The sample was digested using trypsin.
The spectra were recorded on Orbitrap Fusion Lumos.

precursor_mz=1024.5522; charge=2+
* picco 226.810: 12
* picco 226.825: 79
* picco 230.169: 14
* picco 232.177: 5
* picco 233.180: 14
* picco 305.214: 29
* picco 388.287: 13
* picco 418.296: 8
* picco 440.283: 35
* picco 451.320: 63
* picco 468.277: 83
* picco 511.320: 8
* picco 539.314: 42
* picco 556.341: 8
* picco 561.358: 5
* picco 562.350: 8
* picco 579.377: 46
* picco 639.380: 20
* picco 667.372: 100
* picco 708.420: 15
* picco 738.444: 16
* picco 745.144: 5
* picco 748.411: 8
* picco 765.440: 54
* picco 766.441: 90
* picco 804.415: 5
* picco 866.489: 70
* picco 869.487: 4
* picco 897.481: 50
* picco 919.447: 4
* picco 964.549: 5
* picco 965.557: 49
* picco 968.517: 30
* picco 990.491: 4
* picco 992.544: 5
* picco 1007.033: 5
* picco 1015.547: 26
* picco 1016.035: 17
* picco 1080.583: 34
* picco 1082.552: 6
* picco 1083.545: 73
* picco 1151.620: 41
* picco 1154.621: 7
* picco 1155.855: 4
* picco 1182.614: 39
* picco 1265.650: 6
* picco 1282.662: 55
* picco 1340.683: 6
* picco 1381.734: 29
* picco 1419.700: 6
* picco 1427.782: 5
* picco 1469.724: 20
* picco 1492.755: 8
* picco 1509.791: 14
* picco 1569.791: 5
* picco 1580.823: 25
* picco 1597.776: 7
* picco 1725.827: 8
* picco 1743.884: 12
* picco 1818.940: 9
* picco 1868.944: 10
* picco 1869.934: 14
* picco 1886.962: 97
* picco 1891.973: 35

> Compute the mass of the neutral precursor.
It is 2047.090 Da, since (m/z − 1.00728) × 2 gives that value.

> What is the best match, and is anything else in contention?
[TMTpro]-YAQVMADVTGEQK[TMTpro]
Assignment confidence: 99%

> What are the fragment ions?
- y1, 451.320
- y2, 579.377
- y3, 708.420
- y4, 765.440
- y5, 866.489
- y6, 965.557
- y7, 1080.583
- y8, 1151.620
- y9, 1282.662
- y10, 1381.734
- y11, 1509.791
- y12, 1580.823
- b1, 468.277
- b2, 539.314
- b3, 667.372
- b4, 766.441
- b5, 897.481
- b6, 968.517
- b7, 1083.545
- b8, 1182.614
- b10, 1340.683
- b11, 1469.724
- b12, 1597.776
- y2-NH3, 562.350
- y4-NH3, 748.411
- y11-NH3, 1492.755
- b9-H2O, 1265.650
- a1, 440.283
- a2, 511.320
- a3, 639.380
- a4, 738.444
- a5, 869.487
- a8, 1154.621
- a12, 1569.791
- precursor-H2O(2+), 1015.547
- precursor-NH3(2+), 1016.035
- whole tag, 305.214